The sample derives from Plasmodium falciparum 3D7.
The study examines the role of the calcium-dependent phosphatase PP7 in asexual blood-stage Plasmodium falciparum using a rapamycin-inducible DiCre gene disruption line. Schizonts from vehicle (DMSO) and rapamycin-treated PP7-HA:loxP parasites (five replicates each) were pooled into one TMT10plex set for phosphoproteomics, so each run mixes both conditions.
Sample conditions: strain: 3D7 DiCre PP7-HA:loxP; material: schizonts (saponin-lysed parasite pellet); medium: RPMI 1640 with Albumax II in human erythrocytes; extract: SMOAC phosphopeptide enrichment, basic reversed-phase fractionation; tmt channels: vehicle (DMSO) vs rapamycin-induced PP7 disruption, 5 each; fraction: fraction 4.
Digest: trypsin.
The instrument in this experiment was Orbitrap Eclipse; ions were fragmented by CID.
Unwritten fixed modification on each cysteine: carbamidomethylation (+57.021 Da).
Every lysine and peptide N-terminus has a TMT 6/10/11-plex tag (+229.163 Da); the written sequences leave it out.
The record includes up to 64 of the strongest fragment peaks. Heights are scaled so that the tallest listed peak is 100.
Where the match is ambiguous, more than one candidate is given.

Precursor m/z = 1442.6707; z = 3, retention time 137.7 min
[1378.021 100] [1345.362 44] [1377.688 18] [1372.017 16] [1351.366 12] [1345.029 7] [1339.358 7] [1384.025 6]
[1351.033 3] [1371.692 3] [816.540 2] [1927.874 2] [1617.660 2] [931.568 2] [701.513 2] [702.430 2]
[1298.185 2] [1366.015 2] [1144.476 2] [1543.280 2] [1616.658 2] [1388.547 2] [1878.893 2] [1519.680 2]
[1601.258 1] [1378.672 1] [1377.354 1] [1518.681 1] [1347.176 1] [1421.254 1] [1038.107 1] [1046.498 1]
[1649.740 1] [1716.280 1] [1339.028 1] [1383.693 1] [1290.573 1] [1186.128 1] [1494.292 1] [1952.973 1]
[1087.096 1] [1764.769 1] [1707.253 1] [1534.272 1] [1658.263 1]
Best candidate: LNEFES[Phospho]DEDIDELS[Phospho]ES[Phospho]KEDKDDDVLIK - 75%
Peaks accounted for: y5 816.540, b11 13C 1617.660, y6 931.568, y4 701.513, y8 2+ 702.430, b7 1144.476, b11 1616.658, b9 1388.547, b11-H3PO4 13C 1519.680, b11-H3PO4 1518.681, y16-NH3 2+ 1347.176, b7-H3PO4 1046.498, b9-H3PO4 1290.573